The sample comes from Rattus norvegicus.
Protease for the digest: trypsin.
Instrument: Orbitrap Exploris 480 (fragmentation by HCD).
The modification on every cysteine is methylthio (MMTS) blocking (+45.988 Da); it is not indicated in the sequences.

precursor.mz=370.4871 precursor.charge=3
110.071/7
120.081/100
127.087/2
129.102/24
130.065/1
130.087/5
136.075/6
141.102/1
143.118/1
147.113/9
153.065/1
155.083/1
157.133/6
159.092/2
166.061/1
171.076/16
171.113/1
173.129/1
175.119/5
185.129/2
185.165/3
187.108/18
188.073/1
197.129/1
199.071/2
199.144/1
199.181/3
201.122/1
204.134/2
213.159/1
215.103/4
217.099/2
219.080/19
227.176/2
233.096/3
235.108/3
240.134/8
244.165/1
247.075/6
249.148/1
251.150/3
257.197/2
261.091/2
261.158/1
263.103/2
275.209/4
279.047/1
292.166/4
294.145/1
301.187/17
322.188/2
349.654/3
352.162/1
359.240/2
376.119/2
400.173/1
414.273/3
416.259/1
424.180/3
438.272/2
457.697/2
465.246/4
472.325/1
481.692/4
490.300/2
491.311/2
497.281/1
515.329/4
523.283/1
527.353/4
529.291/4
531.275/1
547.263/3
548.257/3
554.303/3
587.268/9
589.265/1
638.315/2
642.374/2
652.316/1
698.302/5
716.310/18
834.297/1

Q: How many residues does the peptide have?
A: Peptide length = 8 residues.

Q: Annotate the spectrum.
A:
| m/z | ion |
|---|---|
| 147.113 | y1 |
| 275.209 | y2 |
| 438.272 | y3 |
| 587.268 | y4 |
| 716.310 | y5 |
| 424.180 | y6^2 |
| 481.692 | y7^2 |
| 263.103 | b2 |
| 129.102 | y1-18 |
| 130.087 | y1-17 |
| 257.197 | y2-18 |
| 698.302 | y5-18 |
| 349.654 | y5-18^2 |
| 235.108 | a2 |
| 219.080 | int. DM-28 |
| 233.096 | int. ME-28 |
| 247.075 | int. DM |
| 261.091 | int. ME |
| 279.047 | int. EC |
| 292.166 | int. YK |
| 376.119 | int. DME |
| 120.081 | imm. F |
| 136.075 | imm. Y |

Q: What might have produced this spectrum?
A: FDMECYKK - very high

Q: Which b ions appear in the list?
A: b2.

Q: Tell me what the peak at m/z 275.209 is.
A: The peak at m/z 275.209 is y2: the last 2 residues (KK), charge 1+.

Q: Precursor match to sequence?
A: Computed m/z 370.4870, giving +0.3 ppm error.

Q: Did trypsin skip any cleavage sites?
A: 1 missed: after K7.